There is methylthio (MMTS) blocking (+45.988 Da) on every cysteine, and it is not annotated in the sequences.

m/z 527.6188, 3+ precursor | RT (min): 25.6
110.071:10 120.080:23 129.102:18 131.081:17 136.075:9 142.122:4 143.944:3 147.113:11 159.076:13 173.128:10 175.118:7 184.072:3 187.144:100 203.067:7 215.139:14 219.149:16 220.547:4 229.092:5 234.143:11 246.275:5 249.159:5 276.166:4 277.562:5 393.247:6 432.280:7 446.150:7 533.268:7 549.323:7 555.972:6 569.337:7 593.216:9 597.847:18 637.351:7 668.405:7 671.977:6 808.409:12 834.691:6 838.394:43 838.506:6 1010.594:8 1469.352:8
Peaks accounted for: Imm-H (110.071), y(1)-18 (129.102), a(2) (131.081), y(1) (147.113), b(2) (159.076), y(2) (234.143), y(5)-18^2+ (276.166), y(4) (432.280), y(11)^2+ (549.323), y(5) (569.337), y(12)^2+ (597.847), y(6) (668.405), y(8) (838.506), y(10) (1010.594)
Top candidate: SANNPSTAGLVHVVSK
Probability correct: 99%
Other contenders: none
Modified residues: none
Molecular formula: C67H113N21O23
Theoretical neutral mass: 1579.8318 Da
Bond coverage: 10 of 15
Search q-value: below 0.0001
From protein: Transforming growth factor-beta-induced protein ig-h3-like (LOC103508562, A0A3Q0IWB0)
Neutral mass: 1579.835 Da
Residues whose order the peaks leave open: S1-A2, T7-A8, G9-L10

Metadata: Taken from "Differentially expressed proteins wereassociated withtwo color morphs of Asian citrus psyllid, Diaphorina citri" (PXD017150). Sample species: Diaphorina citri. Proteins were digested with trypsin. Spectra were acquired on Q Exactive.